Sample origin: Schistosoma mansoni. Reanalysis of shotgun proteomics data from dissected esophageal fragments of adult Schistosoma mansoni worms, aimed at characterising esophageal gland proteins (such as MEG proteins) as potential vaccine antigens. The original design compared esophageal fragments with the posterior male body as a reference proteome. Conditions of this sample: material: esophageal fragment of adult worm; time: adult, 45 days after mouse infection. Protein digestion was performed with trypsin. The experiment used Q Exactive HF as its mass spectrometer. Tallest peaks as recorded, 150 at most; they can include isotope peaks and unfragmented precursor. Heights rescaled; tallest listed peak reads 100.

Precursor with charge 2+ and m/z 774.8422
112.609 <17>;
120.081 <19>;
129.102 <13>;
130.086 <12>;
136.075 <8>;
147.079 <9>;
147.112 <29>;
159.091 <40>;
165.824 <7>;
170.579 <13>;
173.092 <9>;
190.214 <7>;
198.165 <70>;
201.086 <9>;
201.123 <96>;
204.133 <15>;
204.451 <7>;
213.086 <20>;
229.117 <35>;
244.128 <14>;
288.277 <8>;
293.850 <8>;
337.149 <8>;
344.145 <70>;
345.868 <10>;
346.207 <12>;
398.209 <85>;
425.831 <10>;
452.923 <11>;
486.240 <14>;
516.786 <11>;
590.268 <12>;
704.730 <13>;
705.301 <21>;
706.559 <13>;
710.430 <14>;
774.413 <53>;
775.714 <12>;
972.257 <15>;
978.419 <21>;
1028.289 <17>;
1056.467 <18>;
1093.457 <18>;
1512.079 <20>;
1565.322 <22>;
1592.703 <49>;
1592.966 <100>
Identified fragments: 147.112 [y1], 204.133 [y2], 346.207 [y4], 705.301 [y7], 978.419 [y9], 229.117 [b2], 344.145 [b3], 129.102 [y1-H2O], 130.086 [y1-NH3], 201.123 [a2], 159.091 [immonium W]
Top candidate: DLDLNSWDDEAAGK
Match confidence: 99%
PTMs: none
Monoisotopic mass: 1547.6740 Da
Error: -2.7 ppm
Share of listed intensity explained: 33%
Protein match: Palmitoyltransferase (G4VNU4)
Precursor neutral mass: 1547.670 Da
Stretches of unproven order: D1-L2, L4-N5, S6-W7, D8-E10